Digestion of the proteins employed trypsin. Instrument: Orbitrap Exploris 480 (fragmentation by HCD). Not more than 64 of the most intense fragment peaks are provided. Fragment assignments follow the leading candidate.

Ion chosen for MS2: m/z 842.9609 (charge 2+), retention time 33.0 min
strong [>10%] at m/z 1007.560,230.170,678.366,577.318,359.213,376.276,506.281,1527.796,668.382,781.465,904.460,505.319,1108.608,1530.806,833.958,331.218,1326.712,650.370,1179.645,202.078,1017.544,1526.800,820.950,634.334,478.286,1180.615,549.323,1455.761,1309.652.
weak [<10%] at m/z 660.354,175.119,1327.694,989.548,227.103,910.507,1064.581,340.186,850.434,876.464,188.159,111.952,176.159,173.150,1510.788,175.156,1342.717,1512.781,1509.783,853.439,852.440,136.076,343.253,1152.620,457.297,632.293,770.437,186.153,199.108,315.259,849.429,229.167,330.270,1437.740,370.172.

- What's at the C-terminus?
  K (lysine).

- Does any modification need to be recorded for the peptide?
  Yes; a TMT 6/10/11-plex tag on the N-terminus and a TMT 6/10/11-plex tag on K10.

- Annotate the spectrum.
  376.28 is y1 +K[+229.1629], 505.32 is y2 +E, 668.38 is y3 +Y, 781.47 is y4 +L, 910.51 is y5 +E, 1007.56 is y6 +P, 1108.61 is y7 +T, 1179.65 is y8 +A, 1326.71 is y9 +F, 359.21 is b1 +[+229.1629]-E, 506.28 is b2 +F, 577.32 is b3 +A, 678.37 is b4 +T, 904.46 is b6 +PE, 1017.54 is b7 +L, 1180.62 is b8 +Y, 1309.65 is b9 +E, 650.37 is y3-H2O, 989.55 is y6-H2O, 660.35 is b4-H2O, 331.22 is a1, 478.29 is a2, 549.32 is a3, 876.46 is a6, 1152.62 is a8, 833.96 is prec-H2O++, 199.11 is int TP, 227.10 is int PE, 340.19 is int PEL, 632.29 is int PELYE, 136.08 is Imm-Y, 230.17 is tag ion

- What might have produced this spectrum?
  #1 [+229.1629]-EFATPELYEK[+229.1629] (very high)

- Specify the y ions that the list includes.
  y1, y2, y3, y4, y5, y6, y7, y8 and y9.

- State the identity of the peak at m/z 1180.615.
  m/z 1180.615: b8, the first 8 residues (EFATPELY), charge 1+.

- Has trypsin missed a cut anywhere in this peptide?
  Missed sites: 0.